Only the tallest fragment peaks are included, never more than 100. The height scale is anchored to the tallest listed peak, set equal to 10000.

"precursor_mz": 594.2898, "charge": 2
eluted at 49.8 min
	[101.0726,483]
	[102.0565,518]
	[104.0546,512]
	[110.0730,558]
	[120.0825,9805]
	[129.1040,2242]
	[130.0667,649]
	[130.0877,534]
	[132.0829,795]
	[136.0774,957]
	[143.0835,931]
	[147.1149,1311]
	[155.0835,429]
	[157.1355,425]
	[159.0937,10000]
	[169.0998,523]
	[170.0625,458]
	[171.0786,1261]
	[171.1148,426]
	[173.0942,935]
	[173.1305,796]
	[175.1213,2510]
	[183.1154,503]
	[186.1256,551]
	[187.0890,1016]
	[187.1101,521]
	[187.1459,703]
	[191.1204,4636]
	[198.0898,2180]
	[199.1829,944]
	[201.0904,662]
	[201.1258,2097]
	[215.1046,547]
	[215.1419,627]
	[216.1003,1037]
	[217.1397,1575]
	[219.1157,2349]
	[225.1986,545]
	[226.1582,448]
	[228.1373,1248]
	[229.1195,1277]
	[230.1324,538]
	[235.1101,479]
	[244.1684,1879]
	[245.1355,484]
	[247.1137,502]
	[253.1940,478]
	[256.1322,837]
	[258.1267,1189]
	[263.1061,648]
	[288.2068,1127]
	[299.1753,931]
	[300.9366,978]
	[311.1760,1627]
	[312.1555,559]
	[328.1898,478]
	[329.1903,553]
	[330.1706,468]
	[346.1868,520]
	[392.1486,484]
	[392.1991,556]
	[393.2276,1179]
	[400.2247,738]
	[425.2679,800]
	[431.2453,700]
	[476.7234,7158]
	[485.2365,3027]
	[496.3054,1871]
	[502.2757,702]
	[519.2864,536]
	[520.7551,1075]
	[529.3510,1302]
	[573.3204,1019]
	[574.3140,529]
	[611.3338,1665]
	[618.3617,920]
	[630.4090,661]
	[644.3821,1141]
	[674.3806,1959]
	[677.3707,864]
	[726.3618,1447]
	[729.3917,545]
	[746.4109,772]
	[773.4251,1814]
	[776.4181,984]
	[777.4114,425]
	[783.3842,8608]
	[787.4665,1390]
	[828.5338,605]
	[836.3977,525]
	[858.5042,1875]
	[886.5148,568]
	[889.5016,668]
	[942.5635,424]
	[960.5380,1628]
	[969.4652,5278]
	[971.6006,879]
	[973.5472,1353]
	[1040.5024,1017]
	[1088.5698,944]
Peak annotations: 110.0730 is imm(H), 120.0825 is imm(F), 159.0937 is imm(W), 175.1213 is y(1), 191.1204 is a(2), 219.1157 is b(2), 230.1324 is int AW-CO, 258.1267 is int AW, 288.2068 is y(2), 392.1991 is y(7)++, 425.2679 is y(3), 476.7234 is y(8)-NH3++, 485.2365 is y(8)++, 496.3054 is y(4), 520.7551 is y(9)++, 611.3338 is y(5), 726.3618 is y(6), 783.3842 is y(7), 969.4652 is y(8), 1040.5024 is y(9)
Suggested sequence: FAWGDDAHLR (0.99)
Molecular formula: C54H74N16O15; Theoretical neutral mass: 1186.5520 Da; Error: +11.0 ppm; Intensity explained: 48%; Bond coverage: 9 of 9

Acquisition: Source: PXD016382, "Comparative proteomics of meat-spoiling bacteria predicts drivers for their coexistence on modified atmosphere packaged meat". Conditions of this sample: material: bacterial cells; medium: meat simulation medium; time: exponential growth phase. The proteins underwent trypsin digestion. Mass spectrometer Q Exactive HF-X, fragmentation HCD.